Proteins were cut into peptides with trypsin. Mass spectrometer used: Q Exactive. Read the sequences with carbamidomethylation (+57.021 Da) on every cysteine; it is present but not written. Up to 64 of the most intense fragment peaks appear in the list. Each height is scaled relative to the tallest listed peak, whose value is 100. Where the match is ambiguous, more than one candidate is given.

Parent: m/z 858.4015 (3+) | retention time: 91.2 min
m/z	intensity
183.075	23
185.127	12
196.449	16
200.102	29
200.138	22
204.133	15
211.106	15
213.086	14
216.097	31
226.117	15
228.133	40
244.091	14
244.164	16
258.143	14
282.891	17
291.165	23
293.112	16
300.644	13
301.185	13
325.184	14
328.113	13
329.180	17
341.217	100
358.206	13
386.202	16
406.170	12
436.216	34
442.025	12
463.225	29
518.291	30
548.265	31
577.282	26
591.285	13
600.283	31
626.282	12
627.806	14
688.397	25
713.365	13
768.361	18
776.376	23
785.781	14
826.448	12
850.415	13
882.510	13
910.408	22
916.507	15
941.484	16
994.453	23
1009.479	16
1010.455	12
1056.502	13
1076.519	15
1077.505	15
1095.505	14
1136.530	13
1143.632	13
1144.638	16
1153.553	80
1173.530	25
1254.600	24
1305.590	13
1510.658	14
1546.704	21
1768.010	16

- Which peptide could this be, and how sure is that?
  QPVQMESQVYETPDDIIHGSGSR
Conf.: very high, 99%
Not ruled out: n/a

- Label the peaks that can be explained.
  y5	463.225
y6 +H	600.283
y6++	300.644
y7 +I	713.365
y8 +I	826.448
y9 +D	941.484
y10 +D	1056.502
y11 +P	1153.553
y11++	577.282
y12 +T	1254.600
y12++	627.806
y14 +YE	1546.704
b2 +QP	226.117
b3 +V	325.184
y11-NH3	1136.530
b4-NH3	436.216
b8-H2O	910.408
b9-H2O	1009.479
b9-NH3	1010.455
internal-PDD	328.113

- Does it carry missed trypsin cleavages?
  Missed cleavages: none.